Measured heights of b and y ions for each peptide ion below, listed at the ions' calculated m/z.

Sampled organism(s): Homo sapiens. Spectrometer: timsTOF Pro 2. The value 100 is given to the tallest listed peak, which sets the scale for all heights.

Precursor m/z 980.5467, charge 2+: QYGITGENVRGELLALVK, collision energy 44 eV
430.302 : 52.6 = y4 | 462.235 : 100.0 = b4 | 543.386 : 88.5 = y5 | 656.471 : 43.6 = y6 | 842.535 : 49.4 = y8 | 962.458 : 78.2 = b9 | 1211.747 : 32.7 = y11 | 1530.791 : 42.9 = b14

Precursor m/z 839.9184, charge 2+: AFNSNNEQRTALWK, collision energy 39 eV
219.113 : 93.8 = b2 | 333.192 : 69.6 = y2 | 517.313 : 26.8 = y4 | 618.361 : 43.8 = y5 | 902.521 : 46.4 = y7 | 1031.563 : 53.6 = y8 | 1061.476 : 48.2 = b9 | 1162.524 : 100.0 = b10 | 1346.645 : 64.3 = b12 | 1346.681 : 54.4 = y11

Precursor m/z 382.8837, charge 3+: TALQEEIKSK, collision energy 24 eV
362.240 : 72.3 = y3 | 431.237 : 79.8 = y7(2+) | 475.324 : 53.8 = y4 | 487.779 : 57.8 = y8(2+) | 523.298 : 100.0 = y9(2+) | 604.366 : 64.7 = y5 | 733.409 : 65.3 = y6 | 861.468 : 20.8 = y7 | 974.552 : 16.2 = y8

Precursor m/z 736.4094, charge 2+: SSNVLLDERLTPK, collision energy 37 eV
345.213 : 87.3 = y3 | 388.183 : 46.8 = b4 | 501.267 : 92.9 = b5 | 729.378 : 74.6 = b7 | 858.468 : 100.0 = y7 | 971.552 : 43.7 = y8 | 1014.521 : 80.2 = b9 | 1084.636 : 77.8 = y9 | 1183.704 : 29.4 = y10 | 1228.653 : 27.0 = b11 |
1325.706 : 54.0 = b12

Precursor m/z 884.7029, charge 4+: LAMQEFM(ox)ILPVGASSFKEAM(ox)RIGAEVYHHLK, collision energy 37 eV
444.228 : 100.0 = b4 | 573.270 : 86.3 = b5 | 720.339 : 76.9 = b6 | 867.374 : 62.4 = b7 | 925.489 : 63.2 = y7 | 980.458 : 28.2 = b8 | 1093.542 : 57.3 = b9 | 1095.560 : 46.2 = y19(2+) | 1107.536 : 17.9 = b20(2+) | 1222.131 : 86.3 = y22(2+)

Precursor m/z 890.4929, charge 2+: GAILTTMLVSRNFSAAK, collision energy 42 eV
355.234 : 91.7 = b4 | 376.219 : 71.2 = y4 | 456.282 : 69.7 = b5 | 523.287 : 63.6 = y5 | 557.329 : 23.5 = b6 | 637.330 : 49.2 = y6 | 793.432 : 42.4 = y7 | 801.454 : 49.2 = b8 | 880.464 : 36.4 = y8 | 979.532 : 72.7 = y9 |
987.554 : 25.8 = b10 | 1092.616 : 45.5 = y10 | 1223.656 : 41.7 = y11 | 1257.698 : 100.0 = b12 | 1324.704 : 31.1 = y12 | 1404.767 : 40.2 = b13 | 1425.752 : 57.6 = y13 | 1651.920 : 64.4 = y15

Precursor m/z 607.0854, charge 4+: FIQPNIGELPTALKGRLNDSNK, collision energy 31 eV
348.188 : 27.4 = y3 | 389.218 : 29.8 = b3 | 452.236 : 42.0 = y8(2+) | 486.271 : 20.6 = b4 | 572.825 : 37.9 = y10(2+) | 600.314 : 47.1 = b5 | 608.344 : 36.6 = y11(2+) | 658.868 : 49.0 = y12(2+) | 707.394 : 100.0 = y13(2+) | 713.398 : 21.9 = b6 |
763.936 : 17.9 = y14(2+) | 828.457 : 30.1 = y15(2+) | 856.968 : 32.8 = y16(2+) | 899.462 : 14.1 = b8 | 903.464 : 19.5 = y8 | 913.510 : 25.8 = y17(2+) | 970.532 : 22.8 = y18(2+) | 1012.546 : 3.8 = b9 | 1019.058 : 24.9 = y19(2+) | 1031.559 : 2.7 = y9 |
1316.728 : 14.9 = y12 | 1413.781 : 9.8 = y13

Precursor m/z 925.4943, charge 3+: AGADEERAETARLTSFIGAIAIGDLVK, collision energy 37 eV
359.265 : 87.2 = y3 | 444.173 : 50.4 = b5 | 474.292 : 87.2 = y4 | 531.314 : 7.2 = y5 | 573.215 : 82.4 = b6 | 644.398 : 45.6 = y6 | 729.316 : 31.2 = b7 | 736.360 : 66.4 = b14(2+) | 759.451 : 35.2 = y15(2+) | 779.876 : 72.0 = b15(2+) |
853.411 : 87.2 = b16(2+) | 899.556 : 98.4 = y9 | 909.953 : 96.0 = b17(2+) | 923.543 : 100.0 = y18(2+) | 929.396 : 40.0 = b9 | 938.463 : 36.8 = b18(2+) | 1030.524 : 71.2 = b20(2+) | 1066.043 : 73.6 = b21(2+) | 1069.662 : 40.0 = y11 | 1122.585 : 55.2 = b22(2+) |
1151.095 : 53.6 = b23(2+) | 1208.609 : 64.0 = b24(2+) | 1265.151 : 60.8 = b25(2+) | 1314.685 : 72.8 = b26(2+)

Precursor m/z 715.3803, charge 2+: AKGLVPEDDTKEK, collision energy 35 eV
370.245 : 67.1 = b4 | 469.313 : 34.6 = b5 | 505.298 : 57.5 = y4 | 566.366 : 18.9 = b6 | 620.325 : 34.2 = y5 | 735.352 : 35.1 = y6 | 864.395 : 46.9 = y7 | 925.463 : 63.6 = b9 | 961.447 : 100.0 = y8 | 1060.516 : 32.4 = y9 |
1154.605 : 7.9 = b11 | 1173.600 : 42.1 = y10 | 1230.621 : 18.4 = y11 | 1283.648 : 27.2 = b12

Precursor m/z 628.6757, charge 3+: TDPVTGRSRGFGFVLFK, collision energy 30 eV
217.082 : 19.3 = b2 | 294.181 : 42.9 = y2 | 314.135 : 19.5 = b3 | 407.265 : 8.4 = y3 | 413.203 : 14.3 = b4 | 485.757 : 17.6 = b9(2+) | 506.334 : 15.3 = y4 | 514.268 : 15.3 = b10(2+) | 616.313 : 6.5 = b12(2+) | 657.378 : 16.6 = y11(2+) |
685.888 : 19.3 = y12(2+) | 689.847 : 17.4 = b13(2+) | 710.424 : 8.7 = y6 | 727.373 : 10.6 = b7 | 736.412 : 14.8 = y13(2+) | 739.381 : 35.9 = b14(2+) | 785.946 : 11.9 = y14(2+) | 795.923 : 100.0 = b15(2+) | 814.405 : 13.4 = b8 | 834.473 : 19.8 = y15(2+) |
857.492 : 18.1 = y7 | 869.457 : 53.5 = b16(2+) | 891.986 : 20.3 = y16(2+) | 914.513 : 14.4 = y8 | 1027.528 : 11.2 = b10